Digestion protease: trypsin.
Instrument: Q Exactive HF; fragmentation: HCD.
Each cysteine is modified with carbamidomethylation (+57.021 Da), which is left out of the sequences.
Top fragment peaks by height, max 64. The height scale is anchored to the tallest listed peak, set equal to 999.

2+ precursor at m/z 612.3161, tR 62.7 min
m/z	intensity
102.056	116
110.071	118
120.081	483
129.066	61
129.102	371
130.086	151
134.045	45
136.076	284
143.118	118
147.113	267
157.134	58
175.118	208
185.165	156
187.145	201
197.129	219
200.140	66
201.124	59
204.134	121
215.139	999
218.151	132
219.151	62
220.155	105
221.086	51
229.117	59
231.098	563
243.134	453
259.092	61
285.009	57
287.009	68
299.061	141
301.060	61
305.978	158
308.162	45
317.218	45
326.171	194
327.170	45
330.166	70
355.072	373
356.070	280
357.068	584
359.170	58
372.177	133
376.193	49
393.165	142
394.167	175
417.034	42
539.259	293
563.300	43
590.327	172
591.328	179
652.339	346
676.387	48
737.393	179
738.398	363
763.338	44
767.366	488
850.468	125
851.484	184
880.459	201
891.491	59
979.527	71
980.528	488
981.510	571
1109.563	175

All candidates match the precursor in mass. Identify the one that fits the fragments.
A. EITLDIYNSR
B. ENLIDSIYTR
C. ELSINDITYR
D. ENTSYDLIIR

A (EITLDIYNSR).

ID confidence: high, 99%
Annotated peaks: 102.056 a1+, 136.076 imm. Y, 175.118 y1+, 215.139 a2+, 243.134 b2+, 326.171 b3-H2O+, 330.166 internal TLD, 359.170 y3-NH3+, 376.193 y3+, 539.259 y4+, 652.339 y5+, 767.366 y6+, 880.459 y7+, 981.510 y8+
Likely interfering peptide: IEELFSNTIR, charge 2, m/z 611.33; its peaks: 372.177 b3+, 590.327 y5+, 737.393 y6+, 979.527 y8+